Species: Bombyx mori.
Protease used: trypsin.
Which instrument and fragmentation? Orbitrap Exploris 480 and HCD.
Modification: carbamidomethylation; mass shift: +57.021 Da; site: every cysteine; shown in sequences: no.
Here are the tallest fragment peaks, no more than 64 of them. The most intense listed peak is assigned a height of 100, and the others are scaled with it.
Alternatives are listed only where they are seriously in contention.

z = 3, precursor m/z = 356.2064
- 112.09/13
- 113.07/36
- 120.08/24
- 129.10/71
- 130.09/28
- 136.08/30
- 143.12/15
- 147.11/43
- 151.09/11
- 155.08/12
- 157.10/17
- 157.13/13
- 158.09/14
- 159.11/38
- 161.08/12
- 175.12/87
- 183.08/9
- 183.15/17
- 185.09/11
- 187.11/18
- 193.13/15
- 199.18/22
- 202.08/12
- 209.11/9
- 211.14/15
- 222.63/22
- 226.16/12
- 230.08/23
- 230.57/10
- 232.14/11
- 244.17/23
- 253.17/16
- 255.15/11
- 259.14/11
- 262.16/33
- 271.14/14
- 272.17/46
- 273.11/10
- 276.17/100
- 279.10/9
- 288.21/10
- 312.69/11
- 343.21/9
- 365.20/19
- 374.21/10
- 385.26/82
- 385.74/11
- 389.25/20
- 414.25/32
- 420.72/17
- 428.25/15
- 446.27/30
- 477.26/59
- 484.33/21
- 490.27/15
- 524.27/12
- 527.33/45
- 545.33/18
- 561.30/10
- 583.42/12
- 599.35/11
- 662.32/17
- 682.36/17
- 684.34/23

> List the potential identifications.
  LLRPGEEPR - secure, 99%

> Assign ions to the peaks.
y(1) 175.12, y(8)^2+ 477.26, y(2) 272.17, y(6) 684.34, a(2) 199.18, y(7)^2+ 420.72, y(1)-NH3 158.09, imm R-NH3 112.09, y(2)-NH3 255.15